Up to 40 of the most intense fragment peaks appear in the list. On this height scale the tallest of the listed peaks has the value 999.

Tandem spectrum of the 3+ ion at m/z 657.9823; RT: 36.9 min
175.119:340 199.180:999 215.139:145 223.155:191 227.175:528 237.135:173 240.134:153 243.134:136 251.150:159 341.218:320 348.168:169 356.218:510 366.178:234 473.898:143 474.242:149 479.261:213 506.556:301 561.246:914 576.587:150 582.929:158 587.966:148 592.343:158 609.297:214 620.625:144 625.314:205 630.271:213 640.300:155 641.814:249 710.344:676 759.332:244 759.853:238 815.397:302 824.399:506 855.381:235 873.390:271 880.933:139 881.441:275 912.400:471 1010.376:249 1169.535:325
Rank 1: IIEVHIEKGPQS[+79.9663]PC[+57.0215]ER
Probability: 99%
Modified residues: phosphorylation on S12 and carbamidomethylation on C14
Elemental formula: C81H135N24O29PS
Error: -1.7 ppm
Bond coverage: 7 of 15
Explained peaks: 175.119 y1; 199.180 a2; 215.139 IE-CO internal; 223.155 HI-CO internal; 227.175 b2; 237.135 VH internal; 243.134 IE internal; 251.150 HI internal; 348.168 EVH-H2O internal; 356.218 b3; 366.178 EVH internal; 479.261 IEVH internal; 561.246 y4; 592.343 b5; 630.271 y5-H3PO4; 641.814 y11-H3PO4²⁺; 710.344 y12-H3PO4²⁺; 759.332 y12²⁺; 824.399 y14-H3PO4²⁺; 855.381 y7-H3PO4; 873.390 y14²⁺; 880.933 y15-H3PO4²⁺; 881.441 y15-H3PO4²⁺ iso1; 912.400 y8-H3PO4; 1010.376 y8; 1169.535 y10-H3PO4

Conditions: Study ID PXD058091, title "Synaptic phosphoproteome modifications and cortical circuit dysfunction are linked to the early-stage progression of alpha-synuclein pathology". Sample source (organism): Mus musculus. The protease used was trypsin. MS instrument: Orbitrap Fusion Lumos | fragmentation: HCD.